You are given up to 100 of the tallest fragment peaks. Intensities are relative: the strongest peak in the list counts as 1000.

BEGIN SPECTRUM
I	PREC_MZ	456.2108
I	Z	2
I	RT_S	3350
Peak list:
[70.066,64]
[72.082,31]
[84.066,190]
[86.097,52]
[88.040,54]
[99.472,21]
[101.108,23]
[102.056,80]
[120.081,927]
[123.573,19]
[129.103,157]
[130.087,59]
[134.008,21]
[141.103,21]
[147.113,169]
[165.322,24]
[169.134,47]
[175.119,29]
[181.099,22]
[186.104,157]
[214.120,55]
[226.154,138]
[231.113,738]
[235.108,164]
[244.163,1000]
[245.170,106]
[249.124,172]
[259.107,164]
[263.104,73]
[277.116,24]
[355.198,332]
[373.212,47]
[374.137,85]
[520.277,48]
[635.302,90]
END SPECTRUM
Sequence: EFDFEPK
Reliability: 99%
Formula: C43H58N8O14; Monoisotopic mass: 910.4072 Da; Backbone bonds with an ion: 5 of 6; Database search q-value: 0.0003; Protein match: Serine--tRNA ligase (serS, Q04M63); Residues: 132-138; Species: Streptococcus pneumoniae; Neutral mass: 910.407 Da
Assigned peaks: 147.113 y1+ | 244.163 y2+ | 373.212 y3+ | 520.277 y4+ | 635.302 y5+ | 277.116 b2+ | 129.103 y1-H2O+ | 130.087 y1-NH3+ | 226.154 y2-H2O+ | 355.198 y3-H2O+ | 259.107 b2-H2O+ | 374.137 b3-H2O+ | 102.056 a1+ | 249.124 a2+ | 235.108 int(FD-CO) | 263.104 int(FD) | 70.066 P immonium | 88.040 D immonium | 101.108 K immonium | 120.081 F immonium

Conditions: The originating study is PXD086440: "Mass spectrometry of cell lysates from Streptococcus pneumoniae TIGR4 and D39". Organisms in this study: Streptococcus pneumoniae TIGR4 and Streptococcus pneumoniae D39. The sample: strain: TIGR4; genotype: wild type; material: cell lysate; extract: size-exclusion fractions 4-5, >10 kDa, SDS-PAGE band. Digest: trypsin. Spectra were acquired on Q Exactive HF.